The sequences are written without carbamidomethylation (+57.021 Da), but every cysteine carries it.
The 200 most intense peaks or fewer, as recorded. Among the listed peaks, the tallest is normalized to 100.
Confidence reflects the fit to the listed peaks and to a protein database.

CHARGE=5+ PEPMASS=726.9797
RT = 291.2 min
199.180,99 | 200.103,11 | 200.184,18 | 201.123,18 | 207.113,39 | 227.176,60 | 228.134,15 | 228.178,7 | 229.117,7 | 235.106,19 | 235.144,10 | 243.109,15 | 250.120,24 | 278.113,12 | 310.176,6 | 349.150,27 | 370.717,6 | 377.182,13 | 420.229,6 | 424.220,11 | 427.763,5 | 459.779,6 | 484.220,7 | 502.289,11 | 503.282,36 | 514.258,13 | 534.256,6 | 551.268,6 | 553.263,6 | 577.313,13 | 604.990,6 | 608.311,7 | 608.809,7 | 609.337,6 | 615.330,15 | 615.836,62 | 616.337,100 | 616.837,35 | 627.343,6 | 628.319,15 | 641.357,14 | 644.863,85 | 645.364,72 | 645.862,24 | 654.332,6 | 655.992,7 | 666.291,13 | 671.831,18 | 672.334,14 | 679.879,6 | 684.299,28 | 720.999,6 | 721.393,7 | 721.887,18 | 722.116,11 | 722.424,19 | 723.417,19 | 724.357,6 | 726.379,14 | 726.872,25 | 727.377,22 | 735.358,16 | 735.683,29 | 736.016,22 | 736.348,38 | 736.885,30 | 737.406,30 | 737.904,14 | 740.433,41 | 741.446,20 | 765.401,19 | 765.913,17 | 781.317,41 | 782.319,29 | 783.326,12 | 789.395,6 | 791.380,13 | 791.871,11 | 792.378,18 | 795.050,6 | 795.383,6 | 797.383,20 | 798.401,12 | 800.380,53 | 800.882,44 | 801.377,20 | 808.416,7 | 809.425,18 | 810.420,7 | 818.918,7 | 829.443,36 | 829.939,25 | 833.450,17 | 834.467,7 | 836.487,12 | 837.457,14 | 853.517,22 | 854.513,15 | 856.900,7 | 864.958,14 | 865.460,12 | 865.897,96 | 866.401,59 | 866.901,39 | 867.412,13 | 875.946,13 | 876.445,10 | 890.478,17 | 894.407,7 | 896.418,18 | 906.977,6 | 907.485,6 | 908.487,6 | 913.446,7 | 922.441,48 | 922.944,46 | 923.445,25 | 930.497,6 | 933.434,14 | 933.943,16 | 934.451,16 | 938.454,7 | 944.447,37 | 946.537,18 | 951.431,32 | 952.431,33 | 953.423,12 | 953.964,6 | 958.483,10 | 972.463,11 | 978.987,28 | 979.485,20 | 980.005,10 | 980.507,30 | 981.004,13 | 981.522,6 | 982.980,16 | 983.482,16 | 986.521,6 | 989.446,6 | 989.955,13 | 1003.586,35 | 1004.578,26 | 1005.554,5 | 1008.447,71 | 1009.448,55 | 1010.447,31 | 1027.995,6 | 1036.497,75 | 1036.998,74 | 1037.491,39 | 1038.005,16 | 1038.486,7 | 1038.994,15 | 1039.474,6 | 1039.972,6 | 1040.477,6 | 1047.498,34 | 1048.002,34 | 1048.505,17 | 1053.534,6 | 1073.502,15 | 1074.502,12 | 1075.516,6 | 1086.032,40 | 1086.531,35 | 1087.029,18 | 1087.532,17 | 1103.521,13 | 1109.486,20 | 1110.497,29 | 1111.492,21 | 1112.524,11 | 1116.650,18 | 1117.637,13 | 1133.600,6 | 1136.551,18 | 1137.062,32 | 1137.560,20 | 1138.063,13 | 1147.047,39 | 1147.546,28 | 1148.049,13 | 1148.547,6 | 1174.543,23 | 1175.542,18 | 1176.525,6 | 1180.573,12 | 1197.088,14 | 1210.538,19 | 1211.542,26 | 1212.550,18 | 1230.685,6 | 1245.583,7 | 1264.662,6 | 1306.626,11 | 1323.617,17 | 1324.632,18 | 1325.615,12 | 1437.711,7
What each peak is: 503.282 y5; 628.319 y11^2+; 671.831 y12^2+; 736.348 y13^2+; 800.380 y14^2+; 865.897 y15^2+; 922.441 y16^2+; 978.987 y17^2+; 1036.497 y18^2+; 1086.032 y19^2+; 724.357 y19^3+; 1136.551 y20^2+; 227.176 b2; 833.450 b8; 946.537 b9; 502.289 b10^2+; 1116.650 b11; 1230.685 b12; 679.879 b13^2+; 837.457 b16^2+; 1180.573 y10-H2O; 1324.632 y12-H2O; 1325.615 y12-NH3; 791.380 y14-H2O^2+; 791.871 y14-NH3^2+; 856.900 y15-H2O^2+; 913.446 y16-H2O^2+; 1027.995 y18-NH3^2+; 721.393 b14-H2O^2+; 721.887 b14-NH3^2+; 199.180 a2; 228.134 int GLG; 200.184 a2 isotope; 228.178 b2 isotope; 672.334 y12^2+ isotope; 792.378 y14-NH3^2+ isotope; 800.882 y14^2+ isotope; 801.377 y14^2+ 2nd isotope; 866.401 y15^2+ isotope; 866.901 y15^2+ 2nd isotope; 922.944 y16^2+ isotope; 923.445 y16^2+ 2nd isotope; 979.485 y17^2+ isotope; 1036.998 y18^2+ isotope; 1037.491 y18^2+ 2nd isotope; 1086.531 y19^2+ isotope; 1087.029 y19^2+ 2nd isotope; 1087.532 y19^2+ 3rd isotope; 1137.062 y20^2+ isotope; 1137.560 y20^2+ 2nd isotope; 1138.063 y20^2+ 3rd isotope
Possible sequences:
1. LIGQHLNGLGLNQTVDLLMQESGCRLEHPSATK as its M+1 isotope (confidence 85%)
2. something unlisted (confidence 15%)
Calculated monoisotopic mass: 3628.8454 Da
Intensity explained: 35%
Neutral mass: 3629.862 Da (M+1 peak)

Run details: Sample organism: Homo sapiens. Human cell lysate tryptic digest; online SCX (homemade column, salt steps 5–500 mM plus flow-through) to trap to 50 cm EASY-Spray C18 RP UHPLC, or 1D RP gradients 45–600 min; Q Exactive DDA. The sample: material: cell lysate tryptic digest; method: 1D RP UHPLC-MS/MS, 480 min gradient. The digestion used trypsin. Note that fragmentation was by HCD.